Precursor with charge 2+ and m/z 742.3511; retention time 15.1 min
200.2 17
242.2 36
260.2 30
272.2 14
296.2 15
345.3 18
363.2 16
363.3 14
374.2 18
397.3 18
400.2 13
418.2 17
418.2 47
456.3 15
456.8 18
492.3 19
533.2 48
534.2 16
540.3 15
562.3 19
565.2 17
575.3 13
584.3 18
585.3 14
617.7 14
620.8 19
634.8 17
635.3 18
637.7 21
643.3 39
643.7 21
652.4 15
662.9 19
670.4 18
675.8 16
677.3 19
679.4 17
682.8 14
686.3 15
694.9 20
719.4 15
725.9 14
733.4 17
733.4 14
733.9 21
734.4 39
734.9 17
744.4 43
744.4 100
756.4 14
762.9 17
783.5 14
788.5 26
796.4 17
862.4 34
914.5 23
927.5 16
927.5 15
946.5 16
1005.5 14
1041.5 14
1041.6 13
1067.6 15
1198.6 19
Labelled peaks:
260.2 y2
492.3 y4
418.2 b3
533.2 b4
677.3 b6
242.2 y2-H2O
272.2 b2-NH3
400.2 b3-H2O
562.3 a5
733.4 precursor-H2O++
534.2 b4 13C
Peptide matches: {"C[Carbamidomethyl]KEDGSLAMMTLK": "highly likely"}
Modified residues: carbamidomethylation on C1
Molecular formula: C60H106N16O21S3
Cleavages seen: 5 of 12
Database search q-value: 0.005
Protein match: Phosphatidylglycerol phospholipase C (PGC1, Q08959)
Position in protein: 76-88
Stretches of unproven order: C1-E3, G5-S6, L7-M9, M10-T11, L12-K13

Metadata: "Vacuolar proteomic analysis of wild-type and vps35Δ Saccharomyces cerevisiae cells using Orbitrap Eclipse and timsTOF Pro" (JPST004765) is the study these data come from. The sample originates from Saccharomyces cerevisiae. Conditions of this sample: strain: BY4741; material: isolated vacuoles; genotype: vps35 deletion; time: stationary phase. The peptides come from proteins digested with trypsin. Fragment tolerance: 0.5 m/z.